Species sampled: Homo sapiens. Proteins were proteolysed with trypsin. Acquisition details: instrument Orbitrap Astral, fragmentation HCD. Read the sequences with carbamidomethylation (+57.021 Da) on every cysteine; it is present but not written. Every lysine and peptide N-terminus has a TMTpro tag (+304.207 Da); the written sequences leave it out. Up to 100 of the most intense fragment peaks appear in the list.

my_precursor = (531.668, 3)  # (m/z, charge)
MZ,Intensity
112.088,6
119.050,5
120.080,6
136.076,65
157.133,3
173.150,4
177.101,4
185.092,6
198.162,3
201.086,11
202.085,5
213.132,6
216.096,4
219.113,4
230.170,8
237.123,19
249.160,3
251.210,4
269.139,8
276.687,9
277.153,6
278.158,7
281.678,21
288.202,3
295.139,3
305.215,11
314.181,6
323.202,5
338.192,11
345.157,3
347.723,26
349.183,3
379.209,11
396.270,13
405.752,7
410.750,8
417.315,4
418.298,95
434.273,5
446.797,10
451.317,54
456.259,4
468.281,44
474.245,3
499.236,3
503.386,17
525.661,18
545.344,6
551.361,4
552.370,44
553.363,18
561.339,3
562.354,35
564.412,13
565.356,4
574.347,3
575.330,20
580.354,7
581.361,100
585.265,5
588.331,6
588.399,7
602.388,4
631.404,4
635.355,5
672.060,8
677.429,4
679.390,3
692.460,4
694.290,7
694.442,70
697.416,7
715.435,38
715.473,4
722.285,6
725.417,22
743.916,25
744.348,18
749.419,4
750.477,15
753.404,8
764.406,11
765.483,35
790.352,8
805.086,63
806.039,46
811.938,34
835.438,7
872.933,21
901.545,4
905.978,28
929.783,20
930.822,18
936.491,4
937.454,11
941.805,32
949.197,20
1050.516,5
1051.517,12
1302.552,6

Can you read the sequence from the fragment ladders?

The precursor, m/z 531.668 with charge state 3+, has neutral mass 1591.982 Da.

Series: y; read from: C-terminus; start: water plus a proton (19.018):
y1 451.317: +432.299 = K(+304.21)
y2 552.370: +101.053 = T
y3 715.435: +163.065 = Y
From the last y ion to the intact peptide (MH+): 877.55 = a gap of unknown composition

Starting from a proton (1.007), the b series reads from the N-terminus:
b1 468.281: +467.274 = Y with the terminal +304.21
b2 581.361: +113.080 = L/I
b3 694.442: +113.081 = L/I
b4 765.483: +71.041 = A

Joining the ladders at b 765.483 and y 715.435: 113.08 = L/I

Record: peptide YLIALYTK, matched; mass 1591.983 Da, calculated. The steps do not tell L from I, so the letters chosen there are not shown by the ladders.

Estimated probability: 99%
Fragment ions: 581.361 b(2), 694.442 b(3), 136.076 Y immonium, 451.317 y(1), 468.281 b(1), 552.370 y(2), 715.435 y(3), 765.483 b(4), 553.363 a(2), 525.661 prec-H2O+++, 305.215 tag ion, 276.687 y(2)++, 405.752 y(4)-H2O++, 697.416 y(3)-H2O